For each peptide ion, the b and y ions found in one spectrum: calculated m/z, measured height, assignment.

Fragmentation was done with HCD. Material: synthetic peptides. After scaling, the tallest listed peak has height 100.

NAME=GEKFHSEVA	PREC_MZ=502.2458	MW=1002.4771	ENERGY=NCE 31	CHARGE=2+
    mass=187.071, height=27 [b(2)]
    mass=189.123, height=34 [y(2)]
    mass=300.150, height=13 [b(5)^2+]
    mass=343.666, height=26 [b(6)^2+]
    mass=408.188, height=100 [b(7)^2+]
    mass=409.214, height=4 [y(7)^2+]
    mass=457.722, height=27 [b(8)^2+]
    mass=462.235, height=9 [b(4)]
    mass=542.257, height=7 [y(5)]
    mass=599.294, height=21 [b(5)]
    mass=686.326, height=12 [b(6)]
    mass=689.325, height=7 [y(6)]
    mass=815.368, height=41 [b(7)]
    mass=817.420, height=13 [y(7)]
    mass=914.437, height=6 [b(8)]

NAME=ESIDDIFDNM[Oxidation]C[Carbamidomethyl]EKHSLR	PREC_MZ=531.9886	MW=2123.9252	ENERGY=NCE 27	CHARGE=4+
    mass=175.119, height=4 [y(1)]
    mass=217.082, height=3 [b(2)]
    mass=320.698, height=2 [y(5)^2+]
    mass=375.235, height=3 [y(3)]
    mass=397.518, height=3 [y(9)^3+]
    mass=435.861, height=4 [y(10)^3+]
    mass=465.235, height=2 [y(7)^2+]
    mass=484.883, height=44 [y(11)^3+]
    mass=512.294, height=5 [y(4)]
    mass=522.578, height=25 [y(12)^3+]
    mass=538.752, height=3 [y(8)^2+]
    mass=560.220, height=4 [b(5)]
    mass=560.920, height=17 [y(13)^3+]
    mass=595.774, height=21 [y(9)^2+]
    mass=599.263, height=52 [y(14)^3+]
    mass=636.957, height=7 [y(15)^3+]
    mass=640.389, height=2 [y(5)]
    mass=653.287, height=58 [y(10)^2+]
    mass=673.304, height=2 [b(6)]
    mass=726.822, height=100 [y(11)^2+]
    mass=783.364, height=13 [y(12)^2+]
    mass=840.877, height=6 [y(13)^2+]
    mass=898.391, height=8 [y(14)^2+]

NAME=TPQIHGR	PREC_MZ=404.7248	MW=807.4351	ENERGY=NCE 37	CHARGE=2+
    mass=175.119, height=100 [y(1)]
    mass=199.108, height=6 [b(2)]
    mass=232.140, height=42 [y(2)]
    mass=354.201, height=40 [y(6)^2+]
    mass=369.199, height=79 [y(3)]
    mass=482.283, height=96 [y(4)]
    mass=610.342, height=96 [y(5)]
    mass=707.395, height=15 [y(6)]

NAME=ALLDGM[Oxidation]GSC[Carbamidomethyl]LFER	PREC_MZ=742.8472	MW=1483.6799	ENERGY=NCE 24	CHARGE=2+
    mass=175.119, height=15 [y(1)]
    mass=185.128, height=84 [b(2)]
    mass=298.213, height=23 [b(3)]
    mass=304.162, height=21 [y(2)]
    mass=413.239, height=21 [b(4)]
    mass=451.230, height=27 [y(3)]
    mass=470.261, height=5 [b(5)]
    mass=508.220, height=4 [y(8)^2+]
    mass=536.731, height=13 [y(9)^2+]
    mass=564.314, height=10 [y(4)]
    mass=594.245, height=14 [y(10)^2+]
    mass=617.296, height=9 [b(6)]
    mass=650.787, height=100 [y(11)^2+]
    mass=674.318, height=2 [b(7)]
    mass=707.329, height=11 [y(12)^2+]
    mass=724.345, height=16 [y(5)]
    mass=761.350, height=3 [b(8)]
    mass=811.377, height=11 [y(6)]
    mass=868.398, height=44 [y(7)]
    mass=921.380, height=2 [b(9)]
    mass=1015.434, height=11 [y(8)]
    mass=1034.464, height=2 [b(10)]
    mass=1072.455, height=33 [y(9)]
    mass=1181.533, height=2 [b(11)]
    mass=1187.482, height=48 [y(10)]
    mass=1300.566, height=16 [y(11)]
    mass=1310.576, height=2 [b(12)]

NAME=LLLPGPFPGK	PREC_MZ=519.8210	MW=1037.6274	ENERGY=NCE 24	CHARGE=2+
    mass=227.175, height=69 [b(2)]
    mass=301.187, height=6 [y(3)]
    mass=340.259, height=17 [b(3)]
    mass=350.195, height=19 [y(7)^2+]
    mass=406.737, height=27 [y(8)^2+]
    mass=545.308, height=2 [y(5)]
    mass=602.330, height=4 [y(6)]
    mass=699.382, height=100 [y(7)]
    mass=738.455, height=1 [b(7)]
    mass=812.466, height=20 [y(8)]
    mass=925.551, height=2 [y(9)]

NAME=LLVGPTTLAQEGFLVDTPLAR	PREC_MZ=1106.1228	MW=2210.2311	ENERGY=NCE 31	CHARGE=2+
    mass=175.119, height=13 [y(1)]
    mass=227.175, height=47 [b(2)]
    mass=246.156, height=6 [y(2)]
    mass=326.244, height=4 [b(3)]
    mass=359.240, height=2 [y(3)]
    mass=383.265, height=6 [b(4)]
    mass=456.293, height=44 [y(4)]
    mass=557.341, height=100 [y(5)]
    mass=581.366, height=2 [b(6)]
    mass=672.367, height=43 [y(6)]
    mass=673.359, height=14 [y(12)^2+]
    mass=682.413, height=6 [b(7)]
    mass=771.436, height=30 [y(7)]
    mass=795.497, height=4 [b(8)]
    mass=866.535, height=4 [b(9)]
    mass=884.520, height=28 [y(8)]
    mass=914.994, height=6 [y(17)^2+]
    mass=943.505, height=5 [y(18)^2+]
    mass=993.039, height=2 [y(19)^2+]
    mass=994.593, height=2 [b(10)]
    mass=1031.588, height=13 [y(9)]
    mass=1088.610, height=61 [y(10)]
    mass=1123.636, height=3 [b(11)]
    mass=1217.652, height=39 [y(11)]
    mass=1327.726, height=5 [b(13)]
    mass=1345.711, height=40 [y(12)]
    mass=1416.748, height=69 [y(13)]
    mass=1529.832, height=22 [y(14)]
    mass=1630.880, height=11 [y(15)]
    mass=1731.928, height=3 [y(16)]
    mass=1828.980, height=7 [y(17)]
    mass=1886.002, height=9 [y(18)]
    mass=1985.070, height=1 [y(19)]

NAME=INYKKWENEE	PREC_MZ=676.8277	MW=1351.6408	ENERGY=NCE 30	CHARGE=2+
    mass=148.060, height=50 [y(1)]
    mass=228.134, height=92 [b(2)]
    mass=277.103, height=13 [y(2)]
    mass=391.146, height=17 [y(3)]
    mass=391.198, height=16 [b(3)]
    mass=481.733, height=8 [y(7)^2+]
    mass=538.780, height=12 [b(8)^2+]
    mass=563.264, height=47 [y(8)^2+]
    mass=603.301, height=31 [b(9)^2+]
    mass=620.286, height=100 [y(9)^2+]
    mass=647.388, height=11 [b(5)]
    mass=834.363, height=34 [y(6)]
    mass=962.458, height=46 [y(7)]
    mass=1125.521, height=45 [y(8)]
    mass=1239.564, height=13 [y(9)]

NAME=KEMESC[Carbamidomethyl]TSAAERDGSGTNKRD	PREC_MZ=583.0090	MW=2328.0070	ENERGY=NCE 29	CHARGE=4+
    mass=417.707, height=9 [y(8)^2+]
    mass=459.555, height=9 [y(13)^3+]
    mass=488.566, height=18 [y(14)^3+]
    mass=522.249, height=18 [y(15)^3+]
    mass=604.603, height=9 [y(17)^3+]
    mass=605.260, height=18 [b(5)]
    mass=617.792, height=18 [y(11)^2+]
    mass=653.311, height=64 [y(12)^2+]
    mass=688.829, height=73 [y(13)^2+]
    mass=691.297, height=27 [y(19)^3+]
    mass=732.345, height=100 [y(14)^2+]
    mass=734.311, height=18 [y(20)^3+]
    mass=765.291, height=9 [b(6)]
    mass=782.869, height=45 [y(15)^2+]
    mass=906.400, height=18 [y(17)^2+]

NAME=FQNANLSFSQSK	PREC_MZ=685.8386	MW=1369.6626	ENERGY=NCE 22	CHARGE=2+
    mass=147.113, height=4 [y(1)]
    mass=234.145, height=12 [y(2)]
    mass=276.134, height=82 [b(2)]
    mass=362.203, height=6 [y(3)]
    mass=390.177, height=18 [b(3)]
    mass=449.235, height=22 [y(4)]
    mass=461.214, height=16 [b(4)]
    mass=548.275, height=2 [y(10)^2+]
    mass=575.257, height=8 [b(5)]
    mass=596.304, height=16 [y(5)]
    mass=612.304, height=14 [y(11)^2+]
    mass=683.336, height=56 [y(6)]
    mass=688.341, height=14 [b(6)]
    mass=775.373, height=4 [b(7)]
    mass=796.420, height=22 [y(7)]
    mass=910.463, height=40 [y(8)]
    mass=922.442, height=2 [b(8)]
    mass=981.500, height=24 [y(9)]
    mass=1095.543, height=100 [y(10)]